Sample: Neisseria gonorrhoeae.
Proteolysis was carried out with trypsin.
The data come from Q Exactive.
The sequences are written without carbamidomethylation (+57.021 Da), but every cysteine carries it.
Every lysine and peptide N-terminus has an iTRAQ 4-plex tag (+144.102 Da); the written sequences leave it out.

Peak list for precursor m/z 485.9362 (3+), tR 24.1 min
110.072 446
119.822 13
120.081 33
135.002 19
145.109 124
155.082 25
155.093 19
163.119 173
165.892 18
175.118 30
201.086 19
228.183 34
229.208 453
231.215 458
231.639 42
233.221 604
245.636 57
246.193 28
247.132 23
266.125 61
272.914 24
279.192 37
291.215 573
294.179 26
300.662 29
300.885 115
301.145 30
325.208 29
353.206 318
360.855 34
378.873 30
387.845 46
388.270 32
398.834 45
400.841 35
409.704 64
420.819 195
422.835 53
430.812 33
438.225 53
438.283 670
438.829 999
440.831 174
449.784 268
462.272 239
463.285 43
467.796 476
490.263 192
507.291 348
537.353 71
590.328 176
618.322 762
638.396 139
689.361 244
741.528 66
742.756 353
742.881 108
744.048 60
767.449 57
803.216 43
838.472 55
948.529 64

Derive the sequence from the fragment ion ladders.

Given a precursor m/z of 485.9362 and a charge of 3+, the neutral mass equals 1454.787 Da.

y fragments, read from the C-terminus, starting with one water and one proton (19.018):
y1 291.215: +272.197 = K(+144.10)
y2 438.283: +147.068 = F
y3 537.353: +99.070 = V
y4 638.396: +101.043 = T
y5 767.449: +129.053 = E
y6 838.472: +71.023 = A
The whole peptide (MH+) lies 617.32 above the last y ion, matching residues not identified by this step

b ions in order from the N-terminus, measured from a proton (1.007):
b2 353.206: +352.199 = a gap, perhaps A + H, after taking off the terminal +144.10
b3 490.263: +137.057 = H
b4 618.322: +128.059 = Q
b5 689.361: +71.039 = A

So far the sequence reads [352.199 Da]HQAETVFK, with masses in place of the unread parts.

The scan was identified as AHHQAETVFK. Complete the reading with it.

352.199 = [iTRAQ4plex]-AH (calculated 352.198)
Whole peptide: calculated 1454.787 Da, measured 1454.787.

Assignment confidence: confident, 99%
Peak assignments: 110.072 -> H immonium; 120.081 -> F immonium; 145.109 -> cleaved tag; 201.086 -> internal AE; 245.636 -> b3++; 266.125 -> internal HQ; 291.215 -> y1; 300.662 -> b4-H2O++; 325.208 -> a2; 353.206 -> b2; 409.704 -> b6++; 438.283 -> y2; 462.272 -> a3; 490.263 -> b3; 537.353 -> y3; 590.328 -> a4; 618.322 -> b4; 638.396 -> y4; 689.361 -> b5; 767.449 -> y5; 838.472 -> y6; 948.529 -> y7-H2O